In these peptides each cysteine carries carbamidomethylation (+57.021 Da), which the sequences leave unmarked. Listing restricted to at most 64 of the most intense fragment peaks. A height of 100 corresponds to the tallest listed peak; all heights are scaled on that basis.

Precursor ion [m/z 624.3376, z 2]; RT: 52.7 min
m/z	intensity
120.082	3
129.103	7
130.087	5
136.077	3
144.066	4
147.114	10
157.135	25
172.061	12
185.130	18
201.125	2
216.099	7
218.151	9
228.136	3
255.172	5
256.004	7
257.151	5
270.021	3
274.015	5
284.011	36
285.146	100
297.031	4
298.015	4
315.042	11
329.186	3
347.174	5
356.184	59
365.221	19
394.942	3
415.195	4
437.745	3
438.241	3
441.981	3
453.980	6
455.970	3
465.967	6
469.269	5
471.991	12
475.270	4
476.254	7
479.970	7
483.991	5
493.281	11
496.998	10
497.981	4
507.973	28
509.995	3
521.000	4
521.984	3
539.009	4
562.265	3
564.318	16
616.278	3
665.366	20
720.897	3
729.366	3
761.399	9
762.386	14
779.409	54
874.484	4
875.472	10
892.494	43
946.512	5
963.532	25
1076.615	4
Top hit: (ac)-ELALNTAQFAK - secure
Modifications: acetylation on the N-terminus; Error: +3.9 ppm; Matched intensity: 74%; Cleavages seen: 10 of 10; Protein's organism: Homo sapiens; Stretches of unproven order: none
Identified fragments:
* 147.114 = y1
* 218.151 = y2
* 365.221 = y3
* 493.281 = y4
* 564.318 = y5
* 665.366 = y6
* 779.409 = y7
* 892.494 = y8
* 963.532 = y9
* 1076.615 = y10
* 172.061 = b1
* 285.146 = b2
* 356.184 = b3
* 469.269 = b4
* 129.103 = y1-H2O
* 130.087 = y1-NH3
* 201.125 = y2-NH3
* 475.270 = y4-H2O
* 476.254 = y4-NH3
* 761.399 = y7-H2O
* 762.386 = y7-NH3
* 874.484 = y8-H2O
* 875.472 = y8-NH3
* 437.745 = y8-H2O++
* 438.241 = y8-NH3++
* 946.512 = y9-NH3
* 144.066 = a1
* 257.151 = a2
* 157.135 = LA-CO internal
* 185.130 = LA internal
* 216.099 = NT internal
* 228.136 = LN internal
* 329.186 = LNT internal
* 347.174 = AQF internal
* 415.195 = NTAQ internal
* 120.082 = imm F

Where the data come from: In terms of species, the sample is from Homo sapiens. Cleavage enzyme: trypsin. These are HCD spectra.